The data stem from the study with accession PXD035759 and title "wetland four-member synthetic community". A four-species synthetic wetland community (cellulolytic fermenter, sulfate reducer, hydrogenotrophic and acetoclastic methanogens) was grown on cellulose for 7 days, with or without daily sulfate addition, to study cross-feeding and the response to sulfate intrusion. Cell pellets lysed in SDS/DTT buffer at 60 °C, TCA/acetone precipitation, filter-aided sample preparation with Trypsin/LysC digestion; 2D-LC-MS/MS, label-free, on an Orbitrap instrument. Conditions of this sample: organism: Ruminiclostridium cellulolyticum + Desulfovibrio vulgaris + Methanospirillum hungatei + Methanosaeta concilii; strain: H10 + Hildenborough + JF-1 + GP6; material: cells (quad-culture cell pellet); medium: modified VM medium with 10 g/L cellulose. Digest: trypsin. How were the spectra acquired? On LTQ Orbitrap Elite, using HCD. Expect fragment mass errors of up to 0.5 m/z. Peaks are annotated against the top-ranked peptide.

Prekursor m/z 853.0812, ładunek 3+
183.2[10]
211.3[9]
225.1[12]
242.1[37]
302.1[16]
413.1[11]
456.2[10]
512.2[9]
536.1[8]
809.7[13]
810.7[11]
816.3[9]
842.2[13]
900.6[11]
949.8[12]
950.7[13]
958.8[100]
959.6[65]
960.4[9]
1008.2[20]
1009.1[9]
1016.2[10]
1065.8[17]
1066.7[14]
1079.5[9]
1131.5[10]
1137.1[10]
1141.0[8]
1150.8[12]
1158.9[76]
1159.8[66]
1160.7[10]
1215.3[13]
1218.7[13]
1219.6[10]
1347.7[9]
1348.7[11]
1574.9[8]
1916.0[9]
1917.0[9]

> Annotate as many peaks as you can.
536.1 y4, 1016.2 y8, 1131.5 y9, 1218.7 y10, 1347.7 y11, 1574.9 y13, 1916.0 y16, 958.8 y16++, 1008.2 y17++, 1065.8 y18++, 1158.9 y20++, 242.1 b2, 225.1 b2-NH3, 1079.5 b10-H2O, 949.8 y16-H2O++ or y16-NH3++, 1219.6 y10 isotope, 1917.0 y16 isotope

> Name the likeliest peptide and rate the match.
IQGEDVPIMNLESDEGFFNKFK (very strong)